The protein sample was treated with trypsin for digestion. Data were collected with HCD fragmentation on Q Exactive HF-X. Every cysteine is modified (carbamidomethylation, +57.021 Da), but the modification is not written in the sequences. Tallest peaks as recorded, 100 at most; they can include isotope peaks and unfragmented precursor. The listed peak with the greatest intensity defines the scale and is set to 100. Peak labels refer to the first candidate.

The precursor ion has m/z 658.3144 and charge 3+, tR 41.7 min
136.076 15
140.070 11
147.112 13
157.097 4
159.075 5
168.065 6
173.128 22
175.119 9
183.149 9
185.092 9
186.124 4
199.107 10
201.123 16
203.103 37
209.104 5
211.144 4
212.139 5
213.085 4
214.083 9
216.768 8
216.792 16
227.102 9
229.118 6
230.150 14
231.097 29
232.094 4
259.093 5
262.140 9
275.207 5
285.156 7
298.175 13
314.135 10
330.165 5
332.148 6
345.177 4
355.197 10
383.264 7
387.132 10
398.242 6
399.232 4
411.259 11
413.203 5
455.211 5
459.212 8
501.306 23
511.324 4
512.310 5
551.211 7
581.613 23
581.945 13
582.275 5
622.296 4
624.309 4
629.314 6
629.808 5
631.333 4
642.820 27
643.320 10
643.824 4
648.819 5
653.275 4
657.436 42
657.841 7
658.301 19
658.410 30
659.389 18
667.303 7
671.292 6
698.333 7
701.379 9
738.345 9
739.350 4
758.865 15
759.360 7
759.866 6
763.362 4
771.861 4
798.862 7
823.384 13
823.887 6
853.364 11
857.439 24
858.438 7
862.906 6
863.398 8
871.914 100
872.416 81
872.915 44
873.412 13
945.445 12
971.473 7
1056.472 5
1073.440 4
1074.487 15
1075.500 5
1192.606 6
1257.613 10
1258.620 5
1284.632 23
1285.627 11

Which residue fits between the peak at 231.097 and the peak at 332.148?
Peak-to-peak difference 101.051; matches threonine (T), residue mass 101.048.

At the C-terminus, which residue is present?
Lysine, i.e. K.

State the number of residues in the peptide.
Number of residues: 17.

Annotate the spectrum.
147.11 = y_1 +K, 275.21 = y_2 +K, 501.31 = y_4 +PE, 701.38 = y_6 +AE, 945.45 = y_8 +DE, 1074.49 = y_9 +E, 1284.63 = y_11 +PI, 642.82 = y_11^2, 771.86 = y_13^2 +EE, 871.91 = y_15^2 +TV, 581.61 = y_15^3, 231.10 = b_2 +TE, 332.15 = b_3 +T, 1056.47 = y_9-H2O, 698.33 = y_12-H2O^2, 763.36 = y_13-NH3^2, 862.91 = y_15-H2O^2, 863.40 = y_15-NH3^2, 213.09 = b_2-H2O, 314.14 = b_3-H2O, 413.20 = b_4-H2O, 671.29 = b_6-H2O, 203.10 = a_2, 173.13 = TV-CO internal, 183.15 = PI-CO internal, 199.11 = EP-CO internal, 201.12 = TV internal, 211.14 = PI internal, 227.10 = EP internal, 229.12 = VE internal, 259.09 = EE internal, 330.17 = ETV internal, 355.20 = PEK internal, 455.21 = VEEP internal, 581.95 = y_15^3 13C, 582.28 = y_15^3 13C2, 643.32 = y_11^2 13C, 643.82 = y_11^2 13C2, 872.42 = y_15^2 13C, 872.92 = y_15^2 13C2, 873.41 = y_15^2 13C3, 1285.63 = y_11 13C

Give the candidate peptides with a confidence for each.
TETVEEPIEDEAEPEKK 0.99